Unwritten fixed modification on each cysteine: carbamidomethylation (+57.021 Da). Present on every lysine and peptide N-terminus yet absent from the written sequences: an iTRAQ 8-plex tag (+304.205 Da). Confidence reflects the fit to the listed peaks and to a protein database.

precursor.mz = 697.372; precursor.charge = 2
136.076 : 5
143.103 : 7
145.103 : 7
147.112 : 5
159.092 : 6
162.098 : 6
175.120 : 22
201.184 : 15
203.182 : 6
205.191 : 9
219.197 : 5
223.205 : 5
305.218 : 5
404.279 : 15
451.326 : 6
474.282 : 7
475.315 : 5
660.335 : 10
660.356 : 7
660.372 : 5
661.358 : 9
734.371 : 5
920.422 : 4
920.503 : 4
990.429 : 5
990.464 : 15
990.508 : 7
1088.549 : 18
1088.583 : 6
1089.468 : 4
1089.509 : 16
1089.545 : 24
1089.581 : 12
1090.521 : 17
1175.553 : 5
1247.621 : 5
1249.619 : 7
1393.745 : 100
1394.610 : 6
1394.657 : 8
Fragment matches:
m/z 1393.745: p
m/z 175.120: y1
m/z 404.279: b1
m/z 990.464: y8
m/z 474.282: y3
m/z 660.356: y5
m/z 159.092: imm W
What it could be:
* VTNDGEIWR [confident, 98%]
Modifications: only the fixed ones | Formula: C54[13C]7H96N17[15N]O19 | Monoisotopic mass: 1392.7304 Da | Intensity explained: 40% | Bonds covered: 4 of 8 | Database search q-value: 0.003 | Protein match: Tetratricopeptide repeat protein 27 (TTC27, A0ABI7XAB8) | Residues: 709-717 | Organism: Felis catus

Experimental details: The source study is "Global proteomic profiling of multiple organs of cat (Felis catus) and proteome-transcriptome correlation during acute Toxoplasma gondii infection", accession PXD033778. Species: Felis catus. enzyme=trypsin. Recorded on TripleTOF 5600.